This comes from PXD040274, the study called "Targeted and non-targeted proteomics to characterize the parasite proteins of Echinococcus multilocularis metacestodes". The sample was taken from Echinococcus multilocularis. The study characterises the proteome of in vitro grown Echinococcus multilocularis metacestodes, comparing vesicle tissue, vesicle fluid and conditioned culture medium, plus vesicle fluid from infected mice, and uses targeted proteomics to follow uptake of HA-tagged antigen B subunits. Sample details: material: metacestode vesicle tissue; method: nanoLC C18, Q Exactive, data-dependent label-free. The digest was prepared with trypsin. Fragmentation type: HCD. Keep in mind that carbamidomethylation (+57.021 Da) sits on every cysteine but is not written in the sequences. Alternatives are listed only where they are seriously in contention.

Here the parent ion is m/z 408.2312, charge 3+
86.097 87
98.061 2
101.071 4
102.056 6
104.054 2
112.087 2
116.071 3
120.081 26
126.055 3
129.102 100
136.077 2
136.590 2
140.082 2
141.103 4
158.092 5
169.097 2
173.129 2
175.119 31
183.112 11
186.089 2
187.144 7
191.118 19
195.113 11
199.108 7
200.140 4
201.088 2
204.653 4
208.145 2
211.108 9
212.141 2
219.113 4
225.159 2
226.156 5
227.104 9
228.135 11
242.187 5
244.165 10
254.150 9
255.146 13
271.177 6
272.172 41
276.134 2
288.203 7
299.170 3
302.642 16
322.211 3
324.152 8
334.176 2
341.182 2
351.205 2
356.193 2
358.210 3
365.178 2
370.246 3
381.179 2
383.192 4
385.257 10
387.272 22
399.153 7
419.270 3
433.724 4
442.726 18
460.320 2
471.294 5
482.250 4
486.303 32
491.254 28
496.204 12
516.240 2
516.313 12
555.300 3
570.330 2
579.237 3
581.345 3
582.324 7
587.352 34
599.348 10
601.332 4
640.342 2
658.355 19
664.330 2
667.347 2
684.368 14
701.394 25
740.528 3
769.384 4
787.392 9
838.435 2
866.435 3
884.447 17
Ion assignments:
| m/z | ion |
|---|---|
| 86.097 | L/I immonium |
| 272.172 | y(2) |
| 486.303 | y(4) |
| 175.119 | y(1) |
| 491.254 | y(9)++ |
| 658.355 | y(6) |
| 442.726 | y(8)++ |
| 884.447 | y(8) |
| 255.146 | y(2)-NH3 |
| 496.204 | internal PPEGD |
| 195.113 | internal PP |
| 385.257 | y(3) |
| 787.392 | y(7) |
| 227.104 | internal PE |
| 399.153 | internal PEGD |
| 199.108 | internal PE-CO |
| 102.056 | E immonium |
| 158.092 | y(1)-NH3 |
| 242.187 | b(2) |
| 226.156 | internal KP |
| 601.332 | y(5) |
| 433.724 | y(8)-H2O++ |
| 482.250 | y(9)-H2O++ |
| 769.384 | y(7)-H2O |
| 555.300 | y(10)++ |
| 866.435 | y(8)-H2O |
| 419.270 | b(4)-NH3 |
| 322.211 | b(3)-NH3 |
| 838.435 | b(8) |
| 381.179 | internal PPEG |
| 640.342 | y(6)-H2O |
| 225.159 | b(2)-NH3 |
| 112.087 | R-NH3 immonium |
| 136.590 | y(2)++ |
Peptide: LKPPEGDTLPR
Match confidence: confident
Other possibilities: -
Mods: none
Calculated mass: 1221.6717 Da
Error: +0.0 ppm
Matched intensity: 47%
Cleavages seen: 10 of 10
Taxon: Echinococcus multilocularis